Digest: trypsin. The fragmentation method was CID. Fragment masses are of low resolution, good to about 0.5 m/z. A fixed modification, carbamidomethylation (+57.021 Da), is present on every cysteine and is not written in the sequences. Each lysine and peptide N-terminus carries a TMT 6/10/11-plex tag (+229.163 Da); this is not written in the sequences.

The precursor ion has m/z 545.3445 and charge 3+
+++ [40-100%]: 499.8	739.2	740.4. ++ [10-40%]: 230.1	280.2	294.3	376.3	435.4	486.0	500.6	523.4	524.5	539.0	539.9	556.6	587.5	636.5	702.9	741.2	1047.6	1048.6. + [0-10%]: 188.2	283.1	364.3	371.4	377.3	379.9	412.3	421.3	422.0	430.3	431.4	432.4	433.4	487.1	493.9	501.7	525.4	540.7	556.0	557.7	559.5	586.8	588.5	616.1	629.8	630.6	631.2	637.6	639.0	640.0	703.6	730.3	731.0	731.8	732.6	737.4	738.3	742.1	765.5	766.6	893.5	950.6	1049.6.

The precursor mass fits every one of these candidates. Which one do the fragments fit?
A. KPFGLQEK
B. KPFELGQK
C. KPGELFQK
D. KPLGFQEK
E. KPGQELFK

KPGQELFK, option E. The number of matched b and y ions is 9 for A, 8 for B, 12 for C, 9 for D and 17 for E.

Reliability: confident, 99%
Ion assignments: [(294.3, "b1 2+"), (371.4, "b3 2+"), (376.3, "y1"), (377.3, "y1 13C"), (435.4, "b4 2+"), (499.8, "b5 2+"), (523.4, "y2"), (556.6, "b6 2+"), (559.5, "a1"), (587.5, "b1"), (588.5, "b1 13C"), (629.8, "b7 2+"), (636.5, "y3"), (637.6, "y3 13C"), (765.5, "y4"), (766.6, "y4 13C"), (893.5, "y5"), (950.6, "y6"), (1047.6, "y7"), (1048.6, "y7 13C")]